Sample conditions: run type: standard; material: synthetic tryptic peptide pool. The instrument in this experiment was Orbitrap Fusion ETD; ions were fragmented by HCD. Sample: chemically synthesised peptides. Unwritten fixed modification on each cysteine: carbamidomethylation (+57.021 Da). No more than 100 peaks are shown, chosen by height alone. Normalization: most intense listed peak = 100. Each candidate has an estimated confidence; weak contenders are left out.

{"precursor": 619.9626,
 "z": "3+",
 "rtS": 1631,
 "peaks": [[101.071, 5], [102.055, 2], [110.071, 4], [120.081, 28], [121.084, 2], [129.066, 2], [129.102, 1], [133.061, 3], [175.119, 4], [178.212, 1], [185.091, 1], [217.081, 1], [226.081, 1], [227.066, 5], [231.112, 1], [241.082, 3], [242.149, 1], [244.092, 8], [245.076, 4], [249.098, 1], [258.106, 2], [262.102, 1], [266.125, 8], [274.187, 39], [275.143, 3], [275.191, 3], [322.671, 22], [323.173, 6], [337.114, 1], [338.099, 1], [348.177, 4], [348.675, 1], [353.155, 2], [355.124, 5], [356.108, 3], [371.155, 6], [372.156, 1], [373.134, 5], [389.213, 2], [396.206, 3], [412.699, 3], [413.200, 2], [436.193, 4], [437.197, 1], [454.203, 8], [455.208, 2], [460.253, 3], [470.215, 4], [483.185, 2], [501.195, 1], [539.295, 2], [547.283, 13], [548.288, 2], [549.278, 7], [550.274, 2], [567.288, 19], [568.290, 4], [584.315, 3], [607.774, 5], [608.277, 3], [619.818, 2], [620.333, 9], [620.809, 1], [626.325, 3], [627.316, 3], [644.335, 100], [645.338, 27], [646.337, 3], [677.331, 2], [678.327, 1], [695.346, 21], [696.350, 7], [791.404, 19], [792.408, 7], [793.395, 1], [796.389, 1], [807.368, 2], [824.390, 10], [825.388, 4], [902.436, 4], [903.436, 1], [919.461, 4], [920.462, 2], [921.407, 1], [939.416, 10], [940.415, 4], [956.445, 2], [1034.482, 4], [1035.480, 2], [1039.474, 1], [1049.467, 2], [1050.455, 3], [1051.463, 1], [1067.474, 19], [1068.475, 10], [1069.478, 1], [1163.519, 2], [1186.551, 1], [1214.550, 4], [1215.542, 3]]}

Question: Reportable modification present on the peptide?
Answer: No, nothing to report.

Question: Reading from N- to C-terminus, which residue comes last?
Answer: R (arginine).

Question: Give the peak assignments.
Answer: {"175.119": "y1", "274.187": "y2", "389.213": "y3", "460.253": "y4", "547.283": "y5", "644.335": "y6", "322.671": "y6 2+", "791.404": "y7", "396.206": "y7 2+", "919.461": "y8", "1034.482": "y9", "266.125": "b2", "353.155": "b3", "454.203": "b4", "567.288": "b5", "695.346": "b6", "348.177": "b6 2+", "824.390": "b7", "412.699": "b7 2+", "939.416": "b8", "470.215": "b8 2+", "1067.474": "b9", "1214.550": "b10", "607.774": "b10 2+", "626.325": "y6-H2O", "902.436": "y8-NH3", "249.098": "b2-NH3", "436.193": "b4-H2O", "549.278": "b5-H2O", "275.143": "b5-H2O 2+", "677.331": "b6-H2O", "807.368": "b7-NH3", "921.407": "b8-H2O", "1049.467": "b9-H2O", "1050.455": "b9-NH3", "539.295": "a5", "796.389": "a7", "1039.474": "a9", "1186.551": "a10", "185.091": "internal-PS", "217.081": "internal-ED-CO", "227.066": "internal-ED-H2O", "242.149": "internal-LQ", "244.092": "internal-DQ", "245.076": "internal-ED", "258.106": "internal-QE", "355.124": "internal-QED-H2O", "371.155": "internal-PSAD", "373.134": "internal-QED", "501.195": "internal-QEDQ", "101.071": "Imm-Q", "102.055": "Imm-E", "110.071": "Imm-H", "120.081": "Imm-F", "121.084": "Imm-F isotope", "275.191": "y2 isotope", "323.173": "y6 2+ isotope", "348.675": "b6 2+ isotope", "372.156": "internal-PSAD isotope", "413.200": "b7 2+ isotope", "437.197": "b4-H2O isotope", "455.208": "b4 isotope", "548.288": "y5 isotope", "550.274": "b5-H2O isotope", "568.290": "b5 isotope", "608.277": "b10 2+ isotope", "645.338": "y6 isotope", "646.337": "y6 2nd isotope", "678.327": "b6-H2O isotope", "696.350": "b6 isotope", "792.408": "y7 isotope", "825.388": "b7 isotope", "903.436": "y8-NH3 isotope", "920.462": "y8 isotope", "940.415": "b8 isotope", "1035.480": "y9 isotope", "1051.463": "b9-NH3 isotope", "1068.475": "b9 isotope", "1069.478": "b9 2nd isotope", "1215.542": "b10 isotope"}

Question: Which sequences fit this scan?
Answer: HQSTLQEDQFPSADVR (near certain)

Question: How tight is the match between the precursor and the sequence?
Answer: Using the theoretical m/z of 619.9624, one obtains an error of +0.4 ppm.

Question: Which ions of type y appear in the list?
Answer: y1, y2, y3, y4, y5, y6, y7, y8 and y9.

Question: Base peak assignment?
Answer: For m/z 644.335, the assignment is y6: the last 6 residues (PSADVR), charge 1+.